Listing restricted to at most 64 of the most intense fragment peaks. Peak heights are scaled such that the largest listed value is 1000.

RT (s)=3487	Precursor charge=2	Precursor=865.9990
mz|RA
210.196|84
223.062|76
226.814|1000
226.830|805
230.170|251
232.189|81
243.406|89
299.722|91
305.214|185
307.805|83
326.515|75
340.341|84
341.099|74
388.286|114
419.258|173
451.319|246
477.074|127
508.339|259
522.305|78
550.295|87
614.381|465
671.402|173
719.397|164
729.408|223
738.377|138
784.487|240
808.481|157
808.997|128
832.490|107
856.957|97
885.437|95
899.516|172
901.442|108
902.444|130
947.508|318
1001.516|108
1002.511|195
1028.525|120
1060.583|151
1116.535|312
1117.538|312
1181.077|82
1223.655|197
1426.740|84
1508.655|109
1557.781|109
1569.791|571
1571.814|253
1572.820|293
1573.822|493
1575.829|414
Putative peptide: DGNK(tmtpro)LDLYGK(tmtpro)
Certainty: 99%
Mods: a TMTpro tag on K4 and a TMTpro tag on K10
Molecular formula: C65[13C]14H129N15[15N]4O23
Calculated monoisotopic mass: 1729.9860 Da
Error: -1.5 ppm
Share of listed intensity explained: 21%
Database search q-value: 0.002
Order not shown by the fragments: G2-K4
Matched peaks:
| m/z | ion |
|---|---|
| 305.214 | whole tag |
| 451.319 | y1+ |
| 508.339 | y2+ |
| 671.402 | y3+ |
| 719.397 | b4+ |
| 784.487 | y4+ |
| 808.481 | y9++ |
| 899.516 | y5+ |
| 947.508 | b6+ |
| 1060.583 | b7+ |
| 1223.655 | b8+ |

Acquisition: Enzyme used for proteolysis: trypsin. Mass spectrometer used: Orbitrap Fusion Lumos.